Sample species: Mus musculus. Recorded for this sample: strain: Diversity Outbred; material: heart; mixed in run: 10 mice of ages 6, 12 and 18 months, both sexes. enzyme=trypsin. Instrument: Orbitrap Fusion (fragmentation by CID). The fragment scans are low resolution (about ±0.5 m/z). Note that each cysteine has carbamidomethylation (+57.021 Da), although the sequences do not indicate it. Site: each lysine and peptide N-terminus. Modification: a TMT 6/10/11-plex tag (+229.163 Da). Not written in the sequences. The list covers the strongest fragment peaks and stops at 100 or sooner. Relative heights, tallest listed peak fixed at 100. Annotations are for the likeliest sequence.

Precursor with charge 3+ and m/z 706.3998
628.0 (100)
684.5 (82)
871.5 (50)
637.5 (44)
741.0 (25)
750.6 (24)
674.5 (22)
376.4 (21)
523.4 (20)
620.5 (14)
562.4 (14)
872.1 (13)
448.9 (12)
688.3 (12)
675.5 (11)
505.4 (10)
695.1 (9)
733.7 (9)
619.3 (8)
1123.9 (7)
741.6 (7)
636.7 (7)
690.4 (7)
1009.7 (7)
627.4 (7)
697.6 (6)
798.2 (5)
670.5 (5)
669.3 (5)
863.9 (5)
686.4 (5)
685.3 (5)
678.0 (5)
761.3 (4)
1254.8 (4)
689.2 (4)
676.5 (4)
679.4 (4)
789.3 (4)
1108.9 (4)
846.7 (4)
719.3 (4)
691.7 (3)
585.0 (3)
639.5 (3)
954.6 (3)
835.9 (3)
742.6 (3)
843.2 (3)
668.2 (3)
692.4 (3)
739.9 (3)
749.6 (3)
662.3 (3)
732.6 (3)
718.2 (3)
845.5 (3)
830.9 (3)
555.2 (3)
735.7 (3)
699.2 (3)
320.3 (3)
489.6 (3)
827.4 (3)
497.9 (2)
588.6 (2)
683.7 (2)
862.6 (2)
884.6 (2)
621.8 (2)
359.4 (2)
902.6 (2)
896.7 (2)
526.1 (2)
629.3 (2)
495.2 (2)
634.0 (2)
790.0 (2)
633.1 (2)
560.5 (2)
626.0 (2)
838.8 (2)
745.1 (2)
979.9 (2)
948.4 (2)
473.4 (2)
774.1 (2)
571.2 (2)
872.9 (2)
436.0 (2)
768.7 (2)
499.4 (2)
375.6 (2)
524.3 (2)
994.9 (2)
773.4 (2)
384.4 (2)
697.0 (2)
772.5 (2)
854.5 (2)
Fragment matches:
* 376.4 = y1 +K
* 523.4 = y2 +F
* 637.5 = y3 +N
* 750.6 = y4 +L
* 1108.9 = y7 +NML
* 639.5 = b4
* 896.7 = b6 +EQ
* 448.9 = b6(2+)
* 1009.7 = b7 +I
* 562.4 = b8(2+) +N
* 1254.8 = b9 +M
* 628.0 = b9(2+)
* 684.5 = b10(2+) +L
* 741.0 = b11(2+) +L
* 871.5 = b13(2+) +NF
* 359.4 = y1-NH3
* 620.5 = y3-NH3
* 733.7 = y4-NH3
* 505.4 = b7(2+) or y2-H2O
* 524.3 = y2 13C
Best hit: SPPQEQINMLLNFK (near certain)
Mods: only the fixed ones
Elemental formula: C90[13C]8H159N21[15N]2O26S
Error: +0.9 ppm
Intensity explained: 60%
Bonds covered: 9 of 13
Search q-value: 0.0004
Protein: Ryanodine receptor 2 (Ryr2, E9Q401)
Residues: 1966-1979
Species: Mus musculus
Order not shown by the fragments: S1-Q4, E5-Q6